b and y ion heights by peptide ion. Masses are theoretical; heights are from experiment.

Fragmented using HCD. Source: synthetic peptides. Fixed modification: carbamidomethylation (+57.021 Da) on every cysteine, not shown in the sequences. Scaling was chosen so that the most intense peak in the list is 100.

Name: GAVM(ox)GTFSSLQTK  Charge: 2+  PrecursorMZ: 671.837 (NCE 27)
(129.0659 3) = b2
(147.1128 7) = y1
(228.1343 54) = b3
(248.1605 23) = y2
(375.1697 32) = b4
(376.2191 14) = y3
(405.7214 1) = y7++
(432.1911 5) = b5
(456.2453 1) = y8++
(489.3031 9) = y4
(533.2388 7) = b6
(558.2737 45) = y10++
(576.3351 21) = y5
(607.8079 51) = y11++
(643.3265 2) = y12++
(663.3672 45) = y6
(680.3073 4) = b7
(767.3392 2) = b8
(810.4356 47) = y7
(854.3713 1) = b9
(911.4833 21) = y8
(967.4553 2) = b10
(968.5048 100) = y9
(1095.5139 2) = b11
(1115.5402 39) = y10
(1196.5616 1) = b12
(1214.6085 2) = y11

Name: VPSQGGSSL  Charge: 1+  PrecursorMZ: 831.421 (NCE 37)
(132.1019 4) = y1
(197.1284 100) = b2
(219.1339 60) = y2
(284.1605 51) = b3
(306.1660 7) = y3
(412.2191 38) = b4
(420.2089 18) = y5
(469.2405 13) = b5
(526.2620 10) = b6
(548.2675 17) = y6
(635.2995 13) = y7
(732.3522 95) = y8

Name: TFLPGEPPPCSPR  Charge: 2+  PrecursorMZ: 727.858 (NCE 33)
(175.1190 1) = y1
(249.1234 43) = b2
(272.1717 2) = y2
(357.1736 16) = y6++
(359.2037 2) = y3
(362.2074 4) = b3
(405.7000 62) = y7++
(459.2602 1) = b4
(470.2213 1) = y8++
(516.2817 1) = b5
(519.2344 1) = y4
(547.2584 20) = y10++
(603.8004 3) = y11++
(616.2872 10) = y5
(645.3243 2) = b6
(713.3399 18) = y6
(810.3927 100) = y7
(839.4298 1) = b8
(939.4353 3) = y8
(996.4567 11) = y9
(1093.5095 41) = y10
(1206.5936 1) = y11

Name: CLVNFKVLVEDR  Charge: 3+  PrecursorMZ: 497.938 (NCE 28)
(175.1190 7) = y1
(259.6321 2) = y4++
(274.1220 23) = b2
(290.1459 10) = y2
(316.1741 3) = y5++
(365.7083 1) = y6++
(373.1904 12) = b3
(381.7020 4) = b6++
(419.1885 16) = y3
(429.7558 5) = y7++
(431.2362 6) = b7++
(487.2333 4) = b4
(487.7782 3) = b8++
(503.2900 9) = y8++
(518.2569 36) = y4
(537.3124 1) = b9++
(560.3115 32) = y9++
(601.8337 2) = b10++
(609.8457 100) = y10++
(631.3409 43) = y5
(634.3018 8) = b5
(659.3472 1) = b11++
(666.3877 15) = y11++
(730.4094 26) = y6
(762.3967 3) = b6
(858.5043 4) = y7
(861.4651 5) = b7
(974.5492 1) = b8
(1005.5728 2) = y8
(1119.6157 1) = y9

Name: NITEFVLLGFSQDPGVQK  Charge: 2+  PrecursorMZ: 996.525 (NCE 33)
(147.1128 6) = y1
(228.1343 20) = b2
(275.1714 9) = y2
(528.3140 100) = y5
(605.2930 7) = b5
(643.3409 6) = y6
(704.3614 13) = b6
(817.4454 10) = b7
(858.4316 11) = y8
(987.5510 7) = b9
(1062.5215 29) = y10
(1175.6055 12) = y11
(1288.6896 11) = y12
(1387.7579 7) = y13